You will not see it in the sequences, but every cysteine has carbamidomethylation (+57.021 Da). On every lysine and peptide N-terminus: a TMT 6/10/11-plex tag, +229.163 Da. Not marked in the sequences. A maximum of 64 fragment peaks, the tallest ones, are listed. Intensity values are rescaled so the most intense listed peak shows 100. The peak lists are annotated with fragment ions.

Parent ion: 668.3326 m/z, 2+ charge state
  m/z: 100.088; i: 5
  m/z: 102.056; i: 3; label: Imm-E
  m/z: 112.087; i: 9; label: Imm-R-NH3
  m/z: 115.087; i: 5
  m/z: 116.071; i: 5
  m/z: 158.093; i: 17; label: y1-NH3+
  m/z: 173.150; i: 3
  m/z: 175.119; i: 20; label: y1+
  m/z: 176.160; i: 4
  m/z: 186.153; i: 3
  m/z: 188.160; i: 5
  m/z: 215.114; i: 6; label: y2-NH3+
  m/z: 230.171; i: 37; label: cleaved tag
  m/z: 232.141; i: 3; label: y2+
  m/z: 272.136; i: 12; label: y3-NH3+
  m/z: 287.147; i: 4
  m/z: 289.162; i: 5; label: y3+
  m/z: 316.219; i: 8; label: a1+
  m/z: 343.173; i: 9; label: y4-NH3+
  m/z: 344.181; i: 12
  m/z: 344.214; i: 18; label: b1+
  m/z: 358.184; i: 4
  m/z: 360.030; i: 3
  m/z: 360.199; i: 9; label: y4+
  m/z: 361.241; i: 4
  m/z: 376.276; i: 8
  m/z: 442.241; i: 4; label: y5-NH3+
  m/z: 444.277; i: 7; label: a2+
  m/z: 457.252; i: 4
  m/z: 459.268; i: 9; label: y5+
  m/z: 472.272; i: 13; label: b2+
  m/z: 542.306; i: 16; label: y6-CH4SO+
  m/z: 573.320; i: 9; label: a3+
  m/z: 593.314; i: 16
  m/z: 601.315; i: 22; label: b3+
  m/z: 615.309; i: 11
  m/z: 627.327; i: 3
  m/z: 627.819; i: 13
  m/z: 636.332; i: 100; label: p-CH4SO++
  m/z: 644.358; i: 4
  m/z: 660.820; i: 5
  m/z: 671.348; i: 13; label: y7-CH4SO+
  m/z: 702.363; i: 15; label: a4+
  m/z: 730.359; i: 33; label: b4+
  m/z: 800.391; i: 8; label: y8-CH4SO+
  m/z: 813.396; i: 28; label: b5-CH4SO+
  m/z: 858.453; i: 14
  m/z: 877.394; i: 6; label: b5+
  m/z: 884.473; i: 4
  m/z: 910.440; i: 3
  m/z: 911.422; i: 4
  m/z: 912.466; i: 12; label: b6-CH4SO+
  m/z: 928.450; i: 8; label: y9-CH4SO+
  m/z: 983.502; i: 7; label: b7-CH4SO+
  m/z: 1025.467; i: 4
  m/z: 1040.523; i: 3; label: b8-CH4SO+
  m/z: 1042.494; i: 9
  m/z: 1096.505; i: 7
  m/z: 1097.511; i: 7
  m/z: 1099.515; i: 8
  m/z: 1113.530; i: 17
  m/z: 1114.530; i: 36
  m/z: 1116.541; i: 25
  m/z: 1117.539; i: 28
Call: NQEEM(ox)VAGGR
Assignment confidence: 99%
Not ruled out: none in contention
Chemical formula: C50[13C]4H91N16[15N]O20S; Mass error: +4.1 ppm; Cleavages seen: 9 of 9; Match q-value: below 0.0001; Protein: Obscurin (Obscn, A2AAJ9); Species: Mus musculus; Order not shown by the fragments: none

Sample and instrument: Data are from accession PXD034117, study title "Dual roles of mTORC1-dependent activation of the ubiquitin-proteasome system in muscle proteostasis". Taxonomy: Mus musculus. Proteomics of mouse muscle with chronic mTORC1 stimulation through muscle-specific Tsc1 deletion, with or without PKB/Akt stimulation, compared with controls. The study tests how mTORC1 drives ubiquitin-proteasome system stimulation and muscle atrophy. The digesting enzyme was trypsin. For these measurements the instrument was Q Exactive HF.